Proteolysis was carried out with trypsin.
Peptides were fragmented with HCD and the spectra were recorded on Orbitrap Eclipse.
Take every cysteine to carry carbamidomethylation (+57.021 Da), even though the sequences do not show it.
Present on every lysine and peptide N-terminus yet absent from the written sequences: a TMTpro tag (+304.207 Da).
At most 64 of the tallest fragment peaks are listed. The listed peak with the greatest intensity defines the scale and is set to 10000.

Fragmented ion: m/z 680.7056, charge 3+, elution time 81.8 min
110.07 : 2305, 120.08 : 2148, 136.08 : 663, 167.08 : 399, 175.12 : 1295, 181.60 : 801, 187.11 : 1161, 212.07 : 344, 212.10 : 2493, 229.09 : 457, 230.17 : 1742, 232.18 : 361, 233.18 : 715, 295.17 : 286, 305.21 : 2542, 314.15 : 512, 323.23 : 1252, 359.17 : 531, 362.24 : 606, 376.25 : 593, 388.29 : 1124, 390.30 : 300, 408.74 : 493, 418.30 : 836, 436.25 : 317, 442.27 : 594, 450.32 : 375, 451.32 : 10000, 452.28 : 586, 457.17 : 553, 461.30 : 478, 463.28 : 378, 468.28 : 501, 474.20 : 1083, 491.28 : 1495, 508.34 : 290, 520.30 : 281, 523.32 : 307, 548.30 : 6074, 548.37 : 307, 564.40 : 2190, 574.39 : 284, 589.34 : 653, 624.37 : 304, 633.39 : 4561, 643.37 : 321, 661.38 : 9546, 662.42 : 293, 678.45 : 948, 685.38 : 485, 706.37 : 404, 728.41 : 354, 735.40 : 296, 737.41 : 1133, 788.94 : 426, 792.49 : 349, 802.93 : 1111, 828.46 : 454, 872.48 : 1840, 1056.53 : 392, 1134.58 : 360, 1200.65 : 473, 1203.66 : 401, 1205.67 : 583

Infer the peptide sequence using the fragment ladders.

Precursor m/z 680.7056 at 3+ works out to 2039.095 Da neutral mass.

Beginning at water plus a proton (19.018), read the y ions from the C-terminus:
y1 451.32: +432.30 = K(+304.21)
y2 564.40: +113.08 = L/I
y3 678.45: +114.05 = N
y4 792.49: +114.04 = N
Gap between the last y ion and the whole peptide (MH+): 1247.61 = a gap, left open

Reading from the N-terminal end, the b series starts at a proton (1.007):
b1 362.24: +361.23 = G with the terminal +304.21
b2 491.28: +129.04 = E
b3 548.30: +57.02 = G
b4 661.38: +113.08 = L/I
b6 872.48: +211.10 = a gap, perhaps N + P
b8 1134.58: +262.10 = a gap, perhaps D + F, or M + M

Across the two ladders, b 1134.58 to the complement of y 792.49: 114.04 = N

Partial sequence: GEGL[gap 211.10][gap 262.10]NNNLK. I and L are not distinguished.

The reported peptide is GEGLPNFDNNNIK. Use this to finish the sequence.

The gap of 211.10 is PN, calculated 211.096.
The gap of 262.10 is FD, calculated 262.095.
Peptide mass: 2039.093 Da (calculated).

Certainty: 99%
Peak annotations: y1 at 451.32; y2 at 564.40; y3 at 678.45; y4 at 792.49; b1 at 362.24; b2 at 491.28; b3 at 548.30; b4 at 661.38; b6 at 872.48; b8 at 1134.58; b4-18 at 643.37; a2 at 463.28; a3 at 520.30; a4 at 633.39; int PN at 212.10; int NN at 229.09; int PNF at 359.17; int PNFD at 474.20; imm(F) at 120.08; tag ion at 305.21